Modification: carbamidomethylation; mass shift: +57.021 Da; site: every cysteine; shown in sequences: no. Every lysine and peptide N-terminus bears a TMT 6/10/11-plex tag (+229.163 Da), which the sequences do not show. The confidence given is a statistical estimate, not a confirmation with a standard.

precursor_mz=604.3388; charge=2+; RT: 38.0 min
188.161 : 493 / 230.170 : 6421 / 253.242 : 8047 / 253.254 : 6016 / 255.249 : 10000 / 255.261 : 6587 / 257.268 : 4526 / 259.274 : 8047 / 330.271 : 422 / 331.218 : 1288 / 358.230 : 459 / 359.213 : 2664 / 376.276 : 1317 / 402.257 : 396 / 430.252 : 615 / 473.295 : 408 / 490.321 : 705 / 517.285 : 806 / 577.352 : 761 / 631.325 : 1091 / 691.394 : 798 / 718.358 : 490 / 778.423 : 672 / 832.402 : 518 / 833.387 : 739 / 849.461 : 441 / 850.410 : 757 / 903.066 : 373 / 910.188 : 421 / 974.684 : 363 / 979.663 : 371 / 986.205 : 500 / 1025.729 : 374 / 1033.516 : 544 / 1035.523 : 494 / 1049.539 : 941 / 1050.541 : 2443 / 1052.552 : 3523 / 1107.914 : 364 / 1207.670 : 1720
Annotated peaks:
376.276	y1
490.321	y2
577.352	y3
691.394	y4
778.423	y5
849.461	y6
359.213	b1
430.252	b2
517.285	b3
631.325	b4
718.358	b5
832.402	b6
473.295	y2-NH3
331.218	a1
402.257	a2
1207.670	p
230.170	tag ion
Candidate: EASNSNK (secure)
Modified residues: only the fixed ones
Theoretical neutral mass: 1206.6610 Da
Mass error: +1.7 ppm
Share of listed intensity explained: 27%
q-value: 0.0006
Precursor neutral mass: 1206.663 Da

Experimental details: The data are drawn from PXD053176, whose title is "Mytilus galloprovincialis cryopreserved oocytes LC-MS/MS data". Species of origin: Mytilus galloprovincialis. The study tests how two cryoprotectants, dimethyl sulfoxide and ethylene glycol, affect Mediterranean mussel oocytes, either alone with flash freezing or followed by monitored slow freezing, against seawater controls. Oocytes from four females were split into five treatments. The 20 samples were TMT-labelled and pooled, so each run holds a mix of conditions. Conditions of this sample: material: oocytes; multiplexed conditions: seawater control, DMSO 1.5 M, ethylene glycol 1.5 M, each cryoprotectant with flash freezing or monitored slow freezing; fraction: 2. Digestion was done with trypsin. Mass spectrometer used: LTQ Orbitrap Elite.